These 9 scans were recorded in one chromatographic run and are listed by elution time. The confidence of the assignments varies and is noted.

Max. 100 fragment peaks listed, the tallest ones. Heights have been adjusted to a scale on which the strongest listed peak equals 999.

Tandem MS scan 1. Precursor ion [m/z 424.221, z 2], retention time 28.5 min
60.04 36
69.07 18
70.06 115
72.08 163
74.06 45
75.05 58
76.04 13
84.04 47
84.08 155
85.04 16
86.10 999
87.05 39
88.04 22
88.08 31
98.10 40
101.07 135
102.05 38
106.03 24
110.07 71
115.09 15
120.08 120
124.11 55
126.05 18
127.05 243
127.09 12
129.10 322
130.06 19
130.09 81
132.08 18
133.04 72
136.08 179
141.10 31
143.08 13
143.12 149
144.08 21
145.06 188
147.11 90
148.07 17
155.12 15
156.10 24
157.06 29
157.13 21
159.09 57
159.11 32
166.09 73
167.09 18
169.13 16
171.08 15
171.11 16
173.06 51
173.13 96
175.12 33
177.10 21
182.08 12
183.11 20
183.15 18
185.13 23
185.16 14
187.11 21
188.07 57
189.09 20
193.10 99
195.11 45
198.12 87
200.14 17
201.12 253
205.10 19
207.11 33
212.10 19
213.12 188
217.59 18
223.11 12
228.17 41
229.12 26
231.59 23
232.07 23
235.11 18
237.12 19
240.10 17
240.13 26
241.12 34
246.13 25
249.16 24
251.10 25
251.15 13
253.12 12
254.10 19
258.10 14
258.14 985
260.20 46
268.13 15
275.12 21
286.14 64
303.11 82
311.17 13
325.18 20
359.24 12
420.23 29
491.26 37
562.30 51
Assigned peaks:
147.11  y1
260.20  y2
420.23  y3
491.26  y4
562.30  y5
173.06  b1
286.14  b2
129.10  y1-18
130.09  y1-17
268.13  b2-18
145.06  a1
258.14  a2
303.11  internal AAC[+57.0215]
84.08  K-17 immonium
86.10  L/I immonium
88.04  D immonium
133.04  C(cam) immonium
Top hit: [+57.0215]-DLAAC[+57.0215]IK
Match probability: 0.70

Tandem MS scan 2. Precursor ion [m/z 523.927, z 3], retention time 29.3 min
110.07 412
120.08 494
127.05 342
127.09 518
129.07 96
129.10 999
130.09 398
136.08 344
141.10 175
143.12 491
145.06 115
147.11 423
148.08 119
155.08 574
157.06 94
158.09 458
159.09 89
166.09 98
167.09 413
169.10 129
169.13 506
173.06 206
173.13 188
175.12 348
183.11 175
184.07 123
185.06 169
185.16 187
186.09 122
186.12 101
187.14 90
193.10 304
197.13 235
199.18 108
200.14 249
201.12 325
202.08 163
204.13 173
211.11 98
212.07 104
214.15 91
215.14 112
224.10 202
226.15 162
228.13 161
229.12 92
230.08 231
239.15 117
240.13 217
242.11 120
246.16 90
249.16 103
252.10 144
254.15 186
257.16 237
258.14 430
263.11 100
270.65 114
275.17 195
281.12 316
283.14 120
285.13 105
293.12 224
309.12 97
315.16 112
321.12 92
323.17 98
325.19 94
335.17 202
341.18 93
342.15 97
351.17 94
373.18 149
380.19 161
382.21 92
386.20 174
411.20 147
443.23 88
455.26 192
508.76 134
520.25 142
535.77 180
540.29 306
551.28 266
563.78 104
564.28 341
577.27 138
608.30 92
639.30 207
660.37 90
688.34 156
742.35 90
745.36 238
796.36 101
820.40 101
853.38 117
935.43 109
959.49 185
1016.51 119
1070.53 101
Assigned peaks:
147.11  y1
275.17  y2
551.28  y4
745.36  y5
373.18  y5^2
959.49  y7
1016.51  y8
508.76  y8^2
173.06  b2
230.08  b3
129.10  y1-18
130.09  y1-17
257.16  y2-18
258.14  y2-17
386.20  y3-18
563.78  y9-18^2
564.28  y9-17^2
212.07  b3-18
309.12  b4-18
639.30  b12-18^2
145.06  a2
202.08  a3
254.15  internal GPV
325.19  internal PVQ
382.21  internal GPVQ
110.07  H immonium
120.08  F immonium
Top hit: GDGPVQGTIH[+57.0215]FEQK
Match probability: 0.75

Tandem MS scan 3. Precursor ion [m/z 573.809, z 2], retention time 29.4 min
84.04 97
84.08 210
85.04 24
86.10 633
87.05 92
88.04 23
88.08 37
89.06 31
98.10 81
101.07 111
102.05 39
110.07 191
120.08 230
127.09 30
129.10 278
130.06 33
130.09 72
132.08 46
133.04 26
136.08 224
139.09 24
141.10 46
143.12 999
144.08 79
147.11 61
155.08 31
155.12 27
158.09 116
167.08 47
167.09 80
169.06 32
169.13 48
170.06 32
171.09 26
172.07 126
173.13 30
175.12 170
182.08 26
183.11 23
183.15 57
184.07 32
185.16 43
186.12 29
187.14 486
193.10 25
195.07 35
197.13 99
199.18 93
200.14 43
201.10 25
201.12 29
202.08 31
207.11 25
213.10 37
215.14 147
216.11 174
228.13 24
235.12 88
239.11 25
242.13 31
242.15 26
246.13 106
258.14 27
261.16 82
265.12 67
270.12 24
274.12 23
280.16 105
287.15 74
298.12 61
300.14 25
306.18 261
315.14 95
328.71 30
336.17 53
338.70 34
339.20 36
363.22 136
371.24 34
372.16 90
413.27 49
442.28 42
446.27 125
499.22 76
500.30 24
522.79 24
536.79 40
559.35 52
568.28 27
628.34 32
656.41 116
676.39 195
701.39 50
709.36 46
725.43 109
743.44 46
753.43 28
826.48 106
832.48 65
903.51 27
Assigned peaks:
175.12  y1
371.24  y3
442.28  y4
676.39  y6
338.70  y6^2
832.48  y8
903.51  y9
315.14  b2
372.16  b3
568.28  b5
216.11  a1
287.15  a2
110.07  H immonium
Top hit: [+57.0215]-WAGVPHAPVR
Match probability: 0.75

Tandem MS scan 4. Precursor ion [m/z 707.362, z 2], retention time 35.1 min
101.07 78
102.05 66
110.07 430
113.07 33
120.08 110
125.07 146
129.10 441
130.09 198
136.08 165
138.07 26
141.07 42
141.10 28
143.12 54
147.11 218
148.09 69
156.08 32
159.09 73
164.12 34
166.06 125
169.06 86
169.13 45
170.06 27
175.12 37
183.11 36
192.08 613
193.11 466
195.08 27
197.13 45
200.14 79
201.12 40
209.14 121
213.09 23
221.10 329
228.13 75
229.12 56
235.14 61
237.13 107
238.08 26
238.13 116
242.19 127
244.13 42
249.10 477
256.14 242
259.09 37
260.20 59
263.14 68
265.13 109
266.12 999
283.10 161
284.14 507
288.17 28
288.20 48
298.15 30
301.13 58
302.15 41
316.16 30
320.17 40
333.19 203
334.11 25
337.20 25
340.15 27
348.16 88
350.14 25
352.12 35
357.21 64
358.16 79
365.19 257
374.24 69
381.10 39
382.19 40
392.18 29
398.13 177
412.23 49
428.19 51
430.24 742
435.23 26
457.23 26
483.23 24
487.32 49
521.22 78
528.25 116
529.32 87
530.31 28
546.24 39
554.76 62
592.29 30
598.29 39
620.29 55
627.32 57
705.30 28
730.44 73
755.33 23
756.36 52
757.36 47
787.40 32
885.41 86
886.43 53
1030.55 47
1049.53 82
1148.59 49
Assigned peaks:
147.11  y1
333.19  y2
430.24  y3
787.40  y6
1049.53  y8
1148.59  y9
266.12  b2
365.19  b3
528.25  b4
627.32  b5
756.36  b6
885.41  b7
129.10  y1-18
130.09  y1-17
316.16  y2-17
412.23  y3-18
238.13  a2
337.20  a3
340.15  internal VEE-18
358.16  internal VEE
392.18  internal YVE
457.23  internal VEEV
521.22  internal YVEE
102.05  E immonium
110.07  H immonium
136.08  Y immonium
159.09  W immonium
Top hit: AH[+57.0215]VYVEEVPWK
Match probability: 0.40
Other contenders: [+57.0215]-AHVYVEEVPWK (confidence 0.30)
The fragments leave the site open.

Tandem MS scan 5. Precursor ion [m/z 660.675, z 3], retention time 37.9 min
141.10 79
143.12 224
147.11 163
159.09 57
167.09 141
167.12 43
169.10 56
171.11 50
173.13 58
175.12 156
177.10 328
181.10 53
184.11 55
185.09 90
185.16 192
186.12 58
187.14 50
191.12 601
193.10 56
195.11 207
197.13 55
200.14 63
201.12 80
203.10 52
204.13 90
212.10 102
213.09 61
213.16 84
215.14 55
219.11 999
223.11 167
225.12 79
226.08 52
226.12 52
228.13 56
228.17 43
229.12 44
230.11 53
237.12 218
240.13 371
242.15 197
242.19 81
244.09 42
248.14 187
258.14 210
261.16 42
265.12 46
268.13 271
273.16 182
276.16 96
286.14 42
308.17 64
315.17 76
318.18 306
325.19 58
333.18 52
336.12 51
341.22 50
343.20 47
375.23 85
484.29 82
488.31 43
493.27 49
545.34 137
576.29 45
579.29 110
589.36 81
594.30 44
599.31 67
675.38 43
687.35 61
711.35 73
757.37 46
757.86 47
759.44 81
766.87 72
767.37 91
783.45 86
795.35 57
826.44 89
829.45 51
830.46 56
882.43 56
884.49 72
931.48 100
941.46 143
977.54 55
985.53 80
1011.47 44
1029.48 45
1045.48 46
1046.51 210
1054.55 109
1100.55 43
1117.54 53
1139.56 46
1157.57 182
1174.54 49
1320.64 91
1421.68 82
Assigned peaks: none
Top hit: no reliable match

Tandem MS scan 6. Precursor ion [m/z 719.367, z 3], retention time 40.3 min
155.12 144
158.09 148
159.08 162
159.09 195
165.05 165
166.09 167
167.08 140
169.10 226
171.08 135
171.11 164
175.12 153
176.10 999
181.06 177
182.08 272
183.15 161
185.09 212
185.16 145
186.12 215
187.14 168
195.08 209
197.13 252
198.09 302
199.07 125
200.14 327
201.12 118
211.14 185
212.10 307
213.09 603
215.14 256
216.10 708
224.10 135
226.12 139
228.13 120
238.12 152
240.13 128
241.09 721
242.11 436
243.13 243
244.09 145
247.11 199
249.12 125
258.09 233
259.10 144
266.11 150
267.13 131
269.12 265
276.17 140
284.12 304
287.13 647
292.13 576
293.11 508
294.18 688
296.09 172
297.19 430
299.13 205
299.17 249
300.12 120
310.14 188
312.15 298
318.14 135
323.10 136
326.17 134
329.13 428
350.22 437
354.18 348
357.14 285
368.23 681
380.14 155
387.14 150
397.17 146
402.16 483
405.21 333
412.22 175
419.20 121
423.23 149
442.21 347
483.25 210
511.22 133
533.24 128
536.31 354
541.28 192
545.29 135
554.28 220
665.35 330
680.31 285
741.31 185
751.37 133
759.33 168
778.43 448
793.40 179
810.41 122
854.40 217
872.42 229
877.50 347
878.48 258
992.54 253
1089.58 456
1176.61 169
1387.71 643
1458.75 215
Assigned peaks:
294.18  y2
423.23  y3
536.31  y4
665.35  y5
778.43  y6
877.50  y7
992.54  y8
1089.58  y9
545.29  y9^2
1176.61  y10
1387.71  y12
1458.75  y13
159.08  b1
287.13  b2
402.16  b3
276.17  y2-18
405.21  y3-18
269.12  b2-18
751.37  b7-18
284.12  internal DPA
297.19  internal PAK
299.13  internal PNS
312.15  internal PDV
368.23  internal PAKA
412.22  internal DPAK
511.22  internal PNSPD
554.28  internal PDVLE
Top hit: [+57.0215]-TQDPAKAPNSPDVLEIEFK
Match probability: 0.90
Chemical formula: C95H150N24O33

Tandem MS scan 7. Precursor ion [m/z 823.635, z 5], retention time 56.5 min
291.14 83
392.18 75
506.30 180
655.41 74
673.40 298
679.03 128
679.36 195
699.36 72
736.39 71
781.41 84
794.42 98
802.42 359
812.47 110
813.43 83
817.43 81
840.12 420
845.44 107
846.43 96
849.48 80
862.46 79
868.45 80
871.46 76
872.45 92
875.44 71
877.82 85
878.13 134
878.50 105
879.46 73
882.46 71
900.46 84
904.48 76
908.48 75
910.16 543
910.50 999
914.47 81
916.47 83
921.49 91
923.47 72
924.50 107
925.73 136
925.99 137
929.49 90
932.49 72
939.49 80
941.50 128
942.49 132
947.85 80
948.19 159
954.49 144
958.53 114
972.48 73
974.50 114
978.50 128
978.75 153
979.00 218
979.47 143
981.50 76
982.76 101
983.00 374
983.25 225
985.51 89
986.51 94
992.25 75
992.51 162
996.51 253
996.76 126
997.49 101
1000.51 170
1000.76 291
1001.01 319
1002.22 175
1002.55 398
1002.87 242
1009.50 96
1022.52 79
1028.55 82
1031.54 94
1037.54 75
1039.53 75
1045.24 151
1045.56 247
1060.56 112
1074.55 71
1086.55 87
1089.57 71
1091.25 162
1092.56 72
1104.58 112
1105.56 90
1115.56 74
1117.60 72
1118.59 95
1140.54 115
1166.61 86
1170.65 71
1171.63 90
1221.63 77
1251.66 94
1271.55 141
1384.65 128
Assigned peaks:
673.40  y6
845.44  y8
958.53  y9
679.03  y18^3
802.42  y22^3
840.12  y23^3
877.82  y24^3
910.16  y25^3
947.85  y26^3
1002.22  y27^3
1045.24  y28^3
1166.61  y31^3
979.47  b9
1271.55  b11
1384.65  b12
939.49  b17^2
1039.53  b19^2
794.42  b21^3
900.46  b24^3
981.50  b26^3
941.50  y9-17
679.36  y18^3 isotope
910.50  y25^3 isotope
948.19  y26^3 isotope
1002.55  y27^3 isotope
Top hit: IANDNSLNHEYLPILGLAEFRSC[+57.0215]ASRLVLGDNSLAIR at M+2
Match probability: 0.90
Chemical formula: C179H291N53O56S

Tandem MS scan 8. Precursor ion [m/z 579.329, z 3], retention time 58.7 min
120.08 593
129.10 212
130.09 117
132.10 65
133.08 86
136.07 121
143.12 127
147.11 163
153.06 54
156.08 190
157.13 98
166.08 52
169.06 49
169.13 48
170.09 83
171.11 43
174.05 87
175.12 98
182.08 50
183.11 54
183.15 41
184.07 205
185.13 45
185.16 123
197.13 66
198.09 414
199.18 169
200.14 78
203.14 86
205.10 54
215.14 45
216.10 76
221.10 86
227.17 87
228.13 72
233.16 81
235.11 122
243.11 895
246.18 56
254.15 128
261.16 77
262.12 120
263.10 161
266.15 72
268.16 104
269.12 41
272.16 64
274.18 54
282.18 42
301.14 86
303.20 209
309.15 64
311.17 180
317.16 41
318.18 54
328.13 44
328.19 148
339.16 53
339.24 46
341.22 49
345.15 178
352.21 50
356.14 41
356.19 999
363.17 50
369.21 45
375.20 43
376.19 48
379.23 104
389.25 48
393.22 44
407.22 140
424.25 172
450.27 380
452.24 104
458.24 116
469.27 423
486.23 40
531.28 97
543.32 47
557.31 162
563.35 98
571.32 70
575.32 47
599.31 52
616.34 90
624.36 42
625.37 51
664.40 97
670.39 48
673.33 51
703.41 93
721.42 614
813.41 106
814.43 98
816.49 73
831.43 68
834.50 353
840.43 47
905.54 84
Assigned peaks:
147.11  y1
246.18  y2
303.20  y3
450.27  y4
563.35  y5
282.18  y5^2
664.40  y6
721.42  y7
834.50  y8
905.54  y9
243.11  b2
356.19  b3
469.27  b4
616.34  b5
831.43  b7
129.10  y1-18
130.09  y1-17
703.41  y7-18
352.21  y7-18^2
816.49  y8-18
339.16  b3-17
599.31  b5-17
813.41  b7-18
328.19  a3
143.12  internal LG-28
157.13  internal AL-28
171.11  internal LG
185.13  internal AL
197.13  internal TI-18
198.09  internal NT-18
199.18  internal II-28
200.14  internal NI-28
205.10  internal FG
215.14  internal TI
216.10  internal NT
227.17  internal II
228.13  internal NI
233.16  internal IF-28
254.15  internal LGT-18
261.16  internal IF
262.12  internal FN
272.16  internal LGT
318.18  internal IFG
341.22  internal NII
345.15  internal FNT-18
363.17  internal FNT
375.20  internal IFN
120.08  F immonium
Top hit: [+57.0215]-ANIIFNTALGTIFGVK
Match probability: 0.70

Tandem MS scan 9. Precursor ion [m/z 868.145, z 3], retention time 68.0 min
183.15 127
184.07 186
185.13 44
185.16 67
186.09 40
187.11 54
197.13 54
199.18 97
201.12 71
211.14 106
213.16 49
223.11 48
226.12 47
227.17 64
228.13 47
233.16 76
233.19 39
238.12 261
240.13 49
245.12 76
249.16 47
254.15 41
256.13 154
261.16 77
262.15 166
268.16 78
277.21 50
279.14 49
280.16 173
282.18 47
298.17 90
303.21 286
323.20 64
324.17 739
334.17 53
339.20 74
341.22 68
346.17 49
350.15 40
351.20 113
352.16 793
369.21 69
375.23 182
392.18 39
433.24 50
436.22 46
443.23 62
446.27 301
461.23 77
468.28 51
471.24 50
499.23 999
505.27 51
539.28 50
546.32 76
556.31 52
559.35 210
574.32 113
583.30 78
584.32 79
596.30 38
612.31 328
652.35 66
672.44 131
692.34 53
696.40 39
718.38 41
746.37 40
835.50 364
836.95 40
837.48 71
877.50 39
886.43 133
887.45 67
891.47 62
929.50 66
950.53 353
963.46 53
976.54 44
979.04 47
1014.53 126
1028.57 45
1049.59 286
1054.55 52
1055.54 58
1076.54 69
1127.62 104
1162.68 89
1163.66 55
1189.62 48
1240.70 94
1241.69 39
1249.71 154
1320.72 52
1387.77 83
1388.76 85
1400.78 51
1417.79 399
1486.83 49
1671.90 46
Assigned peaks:
262.15  y2
375.23  y3
446.27  y4
559.35  y5
672.44  y6
835.50  y7
950.53  y8
1049.59  y9
1162.68  y10
1249.71  y11
1417.79  y13
352.16  b2
499.23  b3
612.31  b4
245.12  y2-17
1400.78  y13-17
891.47  b7-18
324.17  a2
471.24  a3
584.32  a4
183.15  internal IP-28
185.13  internal LA
185.16  internal LV-28
199.18  internal LL-28
201.12  internal LS
211.14  internal IP
213.16  internal LV
227.17  internal LL
233.16  internal FI-28
238.12  internal PAS-18
256.13  internal PAS
261.16  internal FI
280.16  internal PLS-18
282.18  internal LPA
298.17  internal PLS
369.21  internal LPAS
468.28  internal PASLV
505.27  internal DYLL
574.32  internal PLSYL
583.30  internal PASLVD
Top hit: [+57.0215]-FFFIPLSYLPASLVDYLLAISR
Match probability: 0.75

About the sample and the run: Sample conditions: genotype: wild type. Proteins were proteolysed with trypsin. The fragments were produced by HCD.